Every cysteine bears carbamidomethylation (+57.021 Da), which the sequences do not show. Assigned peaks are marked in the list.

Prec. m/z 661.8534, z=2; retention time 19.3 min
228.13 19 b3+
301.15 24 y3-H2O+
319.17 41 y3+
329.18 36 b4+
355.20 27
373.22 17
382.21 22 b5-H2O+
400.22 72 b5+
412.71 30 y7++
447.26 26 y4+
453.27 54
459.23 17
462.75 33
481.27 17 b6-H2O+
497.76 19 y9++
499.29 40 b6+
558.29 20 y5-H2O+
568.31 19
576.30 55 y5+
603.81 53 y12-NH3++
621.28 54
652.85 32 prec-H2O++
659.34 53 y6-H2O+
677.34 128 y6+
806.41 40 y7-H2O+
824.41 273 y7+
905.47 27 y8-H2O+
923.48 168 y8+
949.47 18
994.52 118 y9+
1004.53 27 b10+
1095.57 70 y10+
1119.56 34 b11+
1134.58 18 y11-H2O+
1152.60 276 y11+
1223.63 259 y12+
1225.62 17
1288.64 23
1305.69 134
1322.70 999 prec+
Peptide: VAGTAVFTEKN[Deamidated]GK
Reliability: near certain, 98%
Also possible: none
PTMs: deamidation on N11 | Formula: C58H95N15O20 | Calculated monoisotopic mass: 1321.6878 Da | Precursor error: +3.4 ppm | Explained intensity: 88% | Backbone bonds with an ion: 11 of 12 | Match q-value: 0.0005 | From protein: Superoxide dismutase [Cu-Zn] (SAMN05444388_102317, A0A1M6XA51) | Protein positions: 42-54 | Organism: Flavobacterium johnsoniae | Order not shown by the fragments: G12-K13

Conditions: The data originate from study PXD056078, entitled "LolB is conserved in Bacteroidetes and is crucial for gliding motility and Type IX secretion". organism=Flavobacterium johnsoniae. The digesting enzyme was trypsin. Run on timsTOF Pro.